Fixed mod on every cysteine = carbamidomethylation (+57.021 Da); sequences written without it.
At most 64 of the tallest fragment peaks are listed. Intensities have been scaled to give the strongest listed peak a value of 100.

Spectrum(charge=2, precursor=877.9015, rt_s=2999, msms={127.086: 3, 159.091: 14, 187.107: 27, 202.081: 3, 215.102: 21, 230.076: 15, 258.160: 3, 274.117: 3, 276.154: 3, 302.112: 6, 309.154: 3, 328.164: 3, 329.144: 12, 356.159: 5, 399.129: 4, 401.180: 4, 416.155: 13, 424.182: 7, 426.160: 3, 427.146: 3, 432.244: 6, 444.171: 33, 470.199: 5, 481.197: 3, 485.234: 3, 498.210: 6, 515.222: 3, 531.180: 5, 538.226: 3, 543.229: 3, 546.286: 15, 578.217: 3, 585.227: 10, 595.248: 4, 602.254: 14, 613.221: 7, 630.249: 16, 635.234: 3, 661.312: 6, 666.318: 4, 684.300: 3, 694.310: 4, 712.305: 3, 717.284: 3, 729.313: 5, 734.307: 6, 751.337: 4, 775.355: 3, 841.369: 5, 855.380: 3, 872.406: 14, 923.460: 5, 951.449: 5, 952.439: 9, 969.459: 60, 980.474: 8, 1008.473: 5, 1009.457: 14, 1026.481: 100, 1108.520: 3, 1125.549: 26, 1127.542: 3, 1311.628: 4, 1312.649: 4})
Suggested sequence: DVNDWVGPPNDNGVT[Formyl]K
Match confidence: 0.90
PTMs: formylation on T15; Formula: C75H111N21O28; Monoisotopic mass: 1753.7907 Da; Explained intensity: 82%; Backbone bonds with an ion: 12 of 15; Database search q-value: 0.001; Order not shown by the fragments: D1-V2, G13-V14, T15-K16
Fragment assignments:
y2 276.15
y4 432.24
y5 546.29
y6 661.31
y7 775.36
y8 872.41
y9 969.46
y9²⁺ 485.23
y10 1026.48
y11 1125.55
y12 1311.63
b2 215.10
b3 329.14
b4 444.17
b5 630.25
b6 729.31
y8-NH3 855.38
y9-H2O 951.45
y9-NH3 952.44
y10-H2O 1008.47
y10-NH3 1009.46
y11-NH3 1108.52
b4-H2O 426.16
b4-NH3 427.15
b5-NH3 613.22
a2 187.11
a5 602.25
internal-ND-CO 202.08
internal-ND 230.08
internal-DW-CO 274.12
internal-DW 302.11
internal-PPN 309.15
internal-DWV 401.18
internal-NDW 416.16
internal-PPND 424.18
internal-VNDW 515.22
internal-PPNDN 538.23
internal-PPNDNG 595.25
imm. W 159.09

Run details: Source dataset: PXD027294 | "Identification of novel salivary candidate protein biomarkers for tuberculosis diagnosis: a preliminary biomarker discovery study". Biological source: Homo sapiens. Conditions of this sample: material: saliva. Digestion was done with trypsin. MS instrument: Q Exactive | fragmentation: HCD.